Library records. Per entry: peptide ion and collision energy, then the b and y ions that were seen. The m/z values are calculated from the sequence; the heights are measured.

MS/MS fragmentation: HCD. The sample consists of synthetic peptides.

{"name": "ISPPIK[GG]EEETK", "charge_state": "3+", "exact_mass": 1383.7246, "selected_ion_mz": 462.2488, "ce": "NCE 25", "mz_array": [147.113,201.123,248.160,377.203,395.229,439.217,506.246,544.285,592.812,635.288,636.328,877.426,1087.563], "intensity_array": [2,15,6,2,1,2,3,12,100,5,17,2,5], "ion": ["y1","b2","y2","y3","b4","y6(2+)","y4","y8(2+)","y9(2+)","y5","y10(2+)","y6","y8"]}

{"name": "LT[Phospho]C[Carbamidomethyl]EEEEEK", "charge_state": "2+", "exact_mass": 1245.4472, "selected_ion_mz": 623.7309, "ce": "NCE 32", "mz_array": [147.113,276.155,295.105,405.198,476.682,534.241,663.283,792.326,952.356,1133.370], "intensity_array": [27,34,12,20,13,29,52,86,100,9], "ion": ["y1","y2","b2","y3","y7(2+)","y4","y5","y6","y7","y8"]}

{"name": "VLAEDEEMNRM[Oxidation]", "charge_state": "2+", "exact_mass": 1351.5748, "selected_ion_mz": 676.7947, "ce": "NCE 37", "mz_array": [166.053,213.160,284.197,322.154,413.239,436.197,567.238,696.280,825.323,940.350,1069.392,1140.430,1253.514], "intensity_array": [6,100,18,6,1,16,25,19,19,24,14,26,2], "ion": ["y1","b2","b3","y2","b4","y3","y4","y5","y6","y7","y8","y9","y10"]}